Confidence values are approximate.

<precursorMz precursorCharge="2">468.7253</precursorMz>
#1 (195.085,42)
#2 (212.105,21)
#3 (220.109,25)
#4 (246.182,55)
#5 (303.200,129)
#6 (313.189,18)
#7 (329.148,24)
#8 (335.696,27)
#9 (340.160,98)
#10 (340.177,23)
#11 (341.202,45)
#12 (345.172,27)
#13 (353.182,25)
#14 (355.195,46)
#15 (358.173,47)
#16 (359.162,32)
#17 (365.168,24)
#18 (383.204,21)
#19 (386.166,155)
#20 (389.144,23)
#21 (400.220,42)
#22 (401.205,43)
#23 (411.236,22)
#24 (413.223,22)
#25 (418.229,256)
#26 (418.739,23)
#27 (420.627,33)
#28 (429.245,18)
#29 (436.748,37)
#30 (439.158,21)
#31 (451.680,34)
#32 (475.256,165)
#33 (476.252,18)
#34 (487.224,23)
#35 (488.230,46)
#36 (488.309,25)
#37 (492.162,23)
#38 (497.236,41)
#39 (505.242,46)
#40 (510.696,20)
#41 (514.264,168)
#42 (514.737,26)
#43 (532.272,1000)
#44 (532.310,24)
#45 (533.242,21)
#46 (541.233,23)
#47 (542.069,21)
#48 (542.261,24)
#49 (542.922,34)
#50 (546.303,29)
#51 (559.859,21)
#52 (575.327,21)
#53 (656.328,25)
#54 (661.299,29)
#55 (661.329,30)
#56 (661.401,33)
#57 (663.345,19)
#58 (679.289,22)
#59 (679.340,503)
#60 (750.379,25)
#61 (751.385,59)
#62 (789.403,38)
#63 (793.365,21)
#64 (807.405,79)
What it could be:
  EGAFGGN(+0.98)GVK [98%]
Precursor error: +1.3 ppm
Backbone bonds with an ion: 8 of 9
Observed mass: 935.436 Da
Residues the ladder does not order: V9-K10
Peak assignments:
246.182	y2
303.200	y3
418.229	y4
475.256	y5
532.272	y6
679.340	y7
340.177	y7++
750.379	y8
807.405	y9
400.220	y4-H2O
401.205	y4-NH3
329.148	internal GN(+0.98)GV

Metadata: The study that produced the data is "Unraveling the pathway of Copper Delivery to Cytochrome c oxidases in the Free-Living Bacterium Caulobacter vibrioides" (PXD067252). This one is from Caulobacter vibrioides NA1000. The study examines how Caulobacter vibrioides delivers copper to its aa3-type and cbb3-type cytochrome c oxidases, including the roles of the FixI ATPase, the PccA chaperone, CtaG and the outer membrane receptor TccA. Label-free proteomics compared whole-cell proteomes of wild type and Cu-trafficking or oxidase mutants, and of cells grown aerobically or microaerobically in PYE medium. Digestion protease: trypsin. Which instrument? timsTOF Pro.